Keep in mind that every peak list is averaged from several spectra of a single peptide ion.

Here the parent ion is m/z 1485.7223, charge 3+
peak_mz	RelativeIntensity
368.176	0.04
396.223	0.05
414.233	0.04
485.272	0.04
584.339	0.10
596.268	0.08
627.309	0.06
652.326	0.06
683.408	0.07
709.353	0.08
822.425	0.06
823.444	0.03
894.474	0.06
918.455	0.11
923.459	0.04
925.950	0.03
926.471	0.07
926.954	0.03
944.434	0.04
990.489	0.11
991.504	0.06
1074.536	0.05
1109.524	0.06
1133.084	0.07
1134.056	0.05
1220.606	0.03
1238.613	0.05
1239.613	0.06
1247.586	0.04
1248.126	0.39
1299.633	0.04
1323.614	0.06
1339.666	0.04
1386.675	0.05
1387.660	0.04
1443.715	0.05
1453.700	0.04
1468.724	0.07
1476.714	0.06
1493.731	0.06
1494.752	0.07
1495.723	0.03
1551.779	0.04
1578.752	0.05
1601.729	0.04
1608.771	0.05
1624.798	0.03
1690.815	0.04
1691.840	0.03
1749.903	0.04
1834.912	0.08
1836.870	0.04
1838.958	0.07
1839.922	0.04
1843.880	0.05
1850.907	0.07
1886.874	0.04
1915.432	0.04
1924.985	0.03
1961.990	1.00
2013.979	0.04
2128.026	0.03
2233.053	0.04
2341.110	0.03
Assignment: GDKLAVVSTAN[Deamidated]QDSPLM[Oxidation]GEAISGASGFPIMGLDVWEHAYYLK
P(correct): 80%
Could also be: GDKLAVVSTAN[Deamidated]QDSPLMGEAISGASGFPIM[Oxidation]GLDVWEHAYYLK 10%
Protein match: Superoxide dismutase [Mn] (sodA, P00448); Protein positions: 136-177
Fragment annotation under the best match: {"y7": 923.459, "y8": 1109.524, "y10": 1323.614, "y12": 1493.731, "y13": 1624.798, "y15": 1834.912, "y16^2": 991.504, "y21": 2341.110, "y35^2": 1886.874, "b4": 414.233, "b5": 485.272, "b6": 584.339, "b7": 683.408, "b14": 1387.660, "y12-17": 1476.714, "y31-18^2": 1690.815, "b4-18": 396.223, "y12 M+1": 1494.752}

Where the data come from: Organism of origin: Escherichia coli. Dissociation method: HCD.